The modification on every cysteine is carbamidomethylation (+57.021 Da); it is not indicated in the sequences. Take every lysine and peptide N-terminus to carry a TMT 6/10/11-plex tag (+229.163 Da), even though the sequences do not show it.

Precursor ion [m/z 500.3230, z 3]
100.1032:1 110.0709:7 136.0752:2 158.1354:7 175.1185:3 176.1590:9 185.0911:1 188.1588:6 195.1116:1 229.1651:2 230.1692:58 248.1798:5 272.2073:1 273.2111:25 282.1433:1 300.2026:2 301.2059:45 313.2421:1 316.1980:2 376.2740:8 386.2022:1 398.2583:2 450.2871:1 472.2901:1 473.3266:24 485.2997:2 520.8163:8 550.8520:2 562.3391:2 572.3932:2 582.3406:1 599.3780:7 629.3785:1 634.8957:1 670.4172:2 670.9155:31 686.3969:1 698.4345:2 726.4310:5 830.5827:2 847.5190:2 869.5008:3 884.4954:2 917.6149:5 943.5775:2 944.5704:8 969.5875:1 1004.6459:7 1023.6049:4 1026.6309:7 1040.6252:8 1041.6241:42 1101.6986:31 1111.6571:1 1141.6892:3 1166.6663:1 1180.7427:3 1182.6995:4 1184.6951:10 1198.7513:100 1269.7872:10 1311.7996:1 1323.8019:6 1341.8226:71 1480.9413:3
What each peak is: 376.2740 -> y1, 473.3266 -> y2, 830.5827 -> y3, 917.6149 -> y4, 1004.6459 -> y5, 1101.6986 -> y6, 1198.7513 -> y7, 301.2059 -> b1, 398.2583 -> b2, 582.3406 -> b4, 1026.6309 -> b6, 562.3391 -> b7(2+), 1180.7427 -> y7-H2O, 273.2111 -> a1, 185.0911 -> internal PS, 195.1116 -> internal PP, 282.1433 -> internal PPS, 629.3785 -> internal PSSK, 726.4310 -> internal PPSSK, 230.1692 -> whole tag
Likeliest peptide: APPSSKPK
Chance of being right: 99%
Competing matches: none
Elemental formula: C60[13C]12H122N13[15N]3O17
Theoretical neutral mass: 1497.9487 Da
Error: -1.1 ppm
Share of listed intensity explained: 53%
Bonds covered: 7 of 7
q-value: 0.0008
Organism: Nematostella vectensis
Precursor neutral mass: 1497.947 Da

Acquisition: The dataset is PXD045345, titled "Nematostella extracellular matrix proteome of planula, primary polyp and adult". The origin of the sample is Nematostella vectensis. Sample conditions: material: decellularized mesoglea (extracellular matrix). Proteins were digested with trypsin. Spectra from Q Exactive.